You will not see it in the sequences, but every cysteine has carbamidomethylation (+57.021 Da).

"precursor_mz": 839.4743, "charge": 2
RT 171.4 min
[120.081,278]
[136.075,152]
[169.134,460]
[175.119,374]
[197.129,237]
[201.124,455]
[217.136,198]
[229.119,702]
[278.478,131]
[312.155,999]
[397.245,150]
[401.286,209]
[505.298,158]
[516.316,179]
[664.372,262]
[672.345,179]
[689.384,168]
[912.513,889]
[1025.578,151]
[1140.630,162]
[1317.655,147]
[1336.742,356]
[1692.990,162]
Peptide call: VEIPVDIPAIDDLLR
Assignment confidence: confident, 99%
Other contenders: none found
Molecular formula: C76H128N18O24
Error: -0.5 ppm
Cleavages seen: 7 of 14
Species: Proteus mirabilis
Stretches of unproven order: V1-E2, P4-V5, D6-I7, P8-D11
Explained peaks: 312.155: int PVD, 912.513: y(8), 229.119: b(2), 169.134: int PV-CO, 201.124: a(2), 175.119: y(1), 1336.742: y(12), 197.129: int PV, 401.286: y(3), 516.316: y(4), 1140.630: y(10)

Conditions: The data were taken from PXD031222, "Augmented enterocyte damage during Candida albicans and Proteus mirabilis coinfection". The study's record names Candida albicans and Proteus mirabilis HI4320. Conditions of this sample: strain: HI4320; medium: KBM cell culture medium; treatment: none (unconditioned medium); time: 5 h. Digestion enzyme: trypsin. MS used: Q Exactive HF.